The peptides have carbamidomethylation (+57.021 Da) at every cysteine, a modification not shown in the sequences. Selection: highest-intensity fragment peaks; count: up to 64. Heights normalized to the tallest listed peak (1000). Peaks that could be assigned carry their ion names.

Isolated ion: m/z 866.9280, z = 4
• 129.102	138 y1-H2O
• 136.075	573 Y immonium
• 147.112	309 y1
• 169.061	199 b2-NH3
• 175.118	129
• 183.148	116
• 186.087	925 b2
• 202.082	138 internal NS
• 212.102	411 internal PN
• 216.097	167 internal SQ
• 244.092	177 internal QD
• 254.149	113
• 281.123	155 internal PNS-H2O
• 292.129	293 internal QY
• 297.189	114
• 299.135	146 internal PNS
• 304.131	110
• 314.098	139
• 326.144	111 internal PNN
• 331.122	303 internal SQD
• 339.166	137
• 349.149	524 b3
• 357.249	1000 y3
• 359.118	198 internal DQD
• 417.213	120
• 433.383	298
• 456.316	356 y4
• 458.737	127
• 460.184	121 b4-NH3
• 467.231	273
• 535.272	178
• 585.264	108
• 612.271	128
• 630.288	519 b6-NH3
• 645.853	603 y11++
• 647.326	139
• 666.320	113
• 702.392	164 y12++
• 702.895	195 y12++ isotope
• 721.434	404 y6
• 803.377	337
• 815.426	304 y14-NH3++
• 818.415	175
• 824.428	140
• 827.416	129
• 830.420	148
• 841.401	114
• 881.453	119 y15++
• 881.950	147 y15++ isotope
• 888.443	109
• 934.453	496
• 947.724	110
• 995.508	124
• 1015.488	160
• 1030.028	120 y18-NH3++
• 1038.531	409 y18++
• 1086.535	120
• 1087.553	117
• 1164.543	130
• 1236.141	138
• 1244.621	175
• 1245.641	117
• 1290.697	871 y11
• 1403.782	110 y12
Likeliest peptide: GQYQGLSQDPNSLSNLDQDLPNNMIHQVPIK via the M+1 peak
Estimated confidence: highly likely
Mods: none; Explained intensity: 66%; Protein: UDP-glucose:glycoprotein glucosyltransferase 1 (UGGT1, Q9NYU2); Protein positions: 1436-1466; Protein's organism: Homo sapiens; Neutral mass: 3463.683 Da (M+1 peak)

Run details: Species sampled: Homo sapiens. Enzyme: trypsin. Dissociation method: HCD.